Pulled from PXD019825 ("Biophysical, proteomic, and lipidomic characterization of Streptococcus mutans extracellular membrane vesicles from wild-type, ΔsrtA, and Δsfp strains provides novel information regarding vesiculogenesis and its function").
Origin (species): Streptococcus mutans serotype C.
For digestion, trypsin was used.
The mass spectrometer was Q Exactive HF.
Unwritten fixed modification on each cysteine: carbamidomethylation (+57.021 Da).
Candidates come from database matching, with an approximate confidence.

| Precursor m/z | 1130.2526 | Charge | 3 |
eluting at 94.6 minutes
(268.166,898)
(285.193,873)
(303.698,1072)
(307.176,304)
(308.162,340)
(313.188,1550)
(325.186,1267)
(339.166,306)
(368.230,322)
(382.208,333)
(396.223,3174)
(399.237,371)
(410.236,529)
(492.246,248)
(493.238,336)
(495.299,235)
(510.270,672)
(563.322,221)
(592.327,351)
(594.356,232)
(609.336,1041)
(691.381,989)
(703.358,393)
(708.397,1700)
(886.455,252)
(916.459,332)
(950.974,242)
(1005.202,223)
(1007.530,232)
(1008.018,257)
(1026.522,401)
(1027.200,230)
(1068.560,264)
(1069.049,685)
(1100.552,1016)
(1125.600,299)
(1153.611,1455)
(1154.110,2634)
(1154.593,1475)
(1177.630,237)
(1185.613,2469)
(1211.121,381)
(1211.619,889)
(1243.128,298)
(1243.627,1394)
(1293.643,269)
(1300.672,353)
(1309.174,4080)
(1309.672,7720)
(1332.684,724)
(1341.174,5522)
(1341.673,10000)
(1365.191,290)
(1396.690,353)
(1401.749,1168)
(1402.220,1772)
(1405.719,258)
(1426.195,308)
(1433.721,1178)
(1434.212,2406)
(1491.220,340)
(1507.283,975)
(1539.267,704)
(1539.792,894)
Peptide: VVNPLGQPVDGLGEIETTATRPVEAAAPGVM[Oxidation]QR, very likely
PTMs: oxidation on M31
Share of listed intensity explained: 75%
Protein: ATP synthase subunit alpha (atpA, P95787)
Precursor neutral mass: 3387.736 Da
Order taken from the database: V1-N3, G6-Q7, P8-V9, G11-L12, G13-E14, T17-E24, P28-R33
Peak labels:
| m/z | ion |
|---|---|
| 703.358 | y6 |
| 916.459 | y9 |
| 886.455 | y17^2+ |
| 950.974 | y18^2+ |
| 1007.530 | y19^2+ |
| 1100.552 | y21^2+ |
| 1185.613 | y23^2+ |
| 1243.128 | y24^2+ |
| 1341.174 | y26^2+ |
| 1433.721 | y28^2+ |
| 313.188 | b3 |
| 410.236 | b4 |
| 708.397 | b7 |
| 1177.630 | y12-64 |
| 1068.560 | y21-64^2+ |
| 1153.611 | y23-64^2+ |
| 1211.121 | y24-64^2+ |
| 1309.174 | y26-64^2+ |
| 1332.684 | y26-17^2+ |
| 1396.690 | y27-17^2+ |
| 563.322 | b6-17 |
| 691.381 | b7-17 |
| 285.193 | a3 |
| 268.166 | internal PLG |
| 325.186 | internal NPL |
| 382.208 | internal NPLG |
| 396.223 | internal PLGQ |
| 1154.110 | y23-64^2+ isotope |
| 1211.619 | y24-64^2+ isotope |
| 1309.672 | y26-64^2+ isotope |
| 1341.673 | y26^2+ isotope |
| 1434.212 | y28^2+ isotope |